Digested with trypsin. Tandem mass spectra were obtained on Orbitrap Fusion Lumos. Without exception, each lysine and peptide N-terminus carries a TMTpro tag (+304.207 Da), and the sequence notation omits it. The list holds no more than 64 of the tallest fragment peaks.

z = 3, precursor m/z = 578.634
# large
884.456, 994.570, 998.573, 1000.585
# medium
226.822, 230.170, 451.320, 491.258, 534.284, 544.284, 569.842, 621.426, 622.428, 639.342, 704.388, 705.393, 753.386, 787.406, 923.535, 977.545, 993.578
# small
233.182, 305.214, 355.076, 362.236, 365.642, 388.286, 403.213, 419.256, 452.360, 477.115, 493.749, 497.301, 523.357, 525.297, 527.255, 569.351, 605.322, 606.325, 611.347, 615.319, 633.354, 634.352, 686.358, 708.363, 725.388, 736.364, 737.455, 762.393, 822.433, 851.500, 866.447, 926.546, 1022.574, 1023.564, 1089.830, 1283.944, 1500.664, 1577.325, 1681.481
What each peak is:
  544.284 y5
  615.319 y6 +A
  686.358 y7 +A
  787.406 y8 +T
  884.456 y9 +P
  491.258 y10^2 +P
  362.236 b1 +G
  525.297 b2 +Y
  639.342 b3 +N
  753.386 b4 +N
  527.255 y5-17
  866.447 y9-18
  736.364 b4-17
  497.301 a2
  611.347 a3
  725.388 a4
  305.214 tag ion
Sequence: GYNNPPTAAPGNTR (99%)
Chemical formula: C68[13C]7H117N21[15N]2O24; Calculated mass: 1732.8817 Da; Cleavages seen: 9 of 13; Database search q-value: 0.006; From protein: Fimbrial protein pilA (pilA, Q6MNG6); Organism: Bdellovibrio bacteriovorus; Precursor neutral mass: 1732.880 Da; Specificity: one end was not made by the enzyme; Stretches of unproven order: P10-R14